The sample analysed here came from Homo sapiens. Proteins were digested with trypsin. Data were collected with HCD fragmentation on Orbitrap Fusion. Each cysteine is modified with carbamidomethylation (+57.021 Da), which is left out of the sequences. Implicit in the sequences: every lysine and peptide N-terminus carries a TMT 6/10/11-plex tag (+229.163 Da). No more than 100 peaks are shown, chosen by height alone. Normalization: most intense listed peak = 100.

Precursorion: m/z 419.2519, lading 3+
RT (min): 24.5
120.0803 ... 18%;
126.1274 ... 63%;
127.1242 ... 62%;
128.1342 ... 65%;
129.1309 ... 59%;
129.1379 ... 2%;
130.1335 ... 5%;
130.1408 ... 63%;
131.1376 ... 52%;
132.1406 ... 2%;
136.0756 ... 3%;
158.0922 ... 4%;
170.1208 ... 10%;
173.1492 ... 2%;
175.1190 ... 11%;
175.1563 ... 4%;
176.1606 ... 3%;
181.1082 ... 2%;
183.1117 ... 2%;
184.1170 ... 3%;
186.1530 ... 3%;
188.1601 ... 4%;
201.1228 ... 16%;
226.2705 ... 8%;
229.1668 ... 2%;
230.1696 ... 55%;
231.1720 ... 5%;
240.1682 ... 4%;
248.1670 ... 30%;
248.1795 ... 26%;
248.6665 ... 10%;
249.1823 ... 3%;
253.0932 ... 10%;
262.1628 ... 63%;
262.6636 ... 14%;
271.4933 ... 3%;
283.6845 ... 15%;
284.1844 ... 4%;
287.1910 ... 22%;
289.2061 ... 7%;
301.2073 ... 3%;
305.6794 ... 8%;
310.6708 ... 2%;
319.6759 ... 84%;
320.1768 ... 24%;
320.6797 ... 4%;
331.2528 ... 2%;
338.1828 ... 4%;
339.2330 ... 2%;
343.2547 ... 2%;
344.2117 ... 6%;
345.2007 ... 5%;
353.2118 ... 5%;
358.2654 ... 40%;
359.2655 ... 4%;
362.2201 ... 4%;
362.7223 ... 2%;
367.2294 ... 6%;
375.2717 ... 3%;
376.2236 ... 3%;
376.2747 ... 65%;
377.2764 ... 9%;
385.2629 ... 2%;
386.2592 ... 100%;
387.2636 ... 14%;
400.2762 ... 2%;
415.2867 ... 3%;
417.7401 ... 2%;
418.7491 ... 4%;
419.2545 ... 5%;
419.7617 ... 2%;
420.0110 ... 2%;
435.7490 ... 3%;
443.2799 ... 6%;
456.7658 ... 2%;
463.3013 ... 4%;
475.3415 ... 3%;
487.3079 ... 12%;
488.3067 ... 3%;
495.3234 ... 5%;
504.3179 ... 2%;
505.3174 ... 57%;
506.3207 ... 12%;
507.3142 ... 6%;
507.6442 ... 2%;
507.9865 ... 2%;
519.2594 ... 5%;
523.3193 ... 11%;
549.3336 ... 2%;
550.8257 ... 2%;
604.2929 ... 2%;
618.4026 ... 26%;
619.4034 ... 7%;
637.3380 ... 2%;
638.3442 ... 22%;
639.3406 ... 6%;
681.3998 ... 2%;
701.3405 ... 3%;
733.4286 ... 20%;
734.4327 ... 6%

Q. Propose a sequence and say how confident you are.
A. GVHDLEK
Match confidence: firm

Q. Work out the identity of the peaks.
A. 126.1274 -> tag reporter, 127.1242 -> tag reporter, 128.1342 -> tag reporter, 129.1309 -> tag reporter, 129.1379 -> tag reporter, 130.1335 -> tag reporter, 130.1408 -> tag reporter, 131.1376 -> tag reporter, 132.1406 -> tag reporter 13C, 230.1696 -> intact tag, 231.1720 -> intact tag 13C, 253.0932 -> int. HD, 262.1628 -> b3++, 262.6636 -> b3++ 13C, 287.1910 -> b1, 310.6708 -> b4-H2O++, 319.6759 -> b4++, 320.1768 -> b4++ 13C, 320.6797 -> b4++ 13C2, 358.2654 -> a2, 359.2655 -> a2 13C, 376.2747 -> y1, 377.2764 -> y1 13C, 386.2592 -> b2, 387.2636 -> b2 13C, 419.2545 -> precursor+++, 435.7490 -> y5++, 487.3079 -> y2-H2O, 488.3067 -> y2-H2O 13C, 495.3234 -> a3, 505.3174 -> y2, 506.3207 -> y2 13C, 523.3193 -> b3, 618.4026 -> y3, 619.4034 -> y3 13C, 638.3442 -> b4, 733.4286 -> y4, 734.4327 -> y4 13C

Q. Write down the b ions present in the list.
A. b1, b2, b3 and b4.

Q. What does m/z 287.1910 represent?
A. m/z 287.1910 is due to b1, that is, the first residue (G), charge 1+.

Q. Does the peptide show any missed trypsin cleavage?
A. No missed cleavages.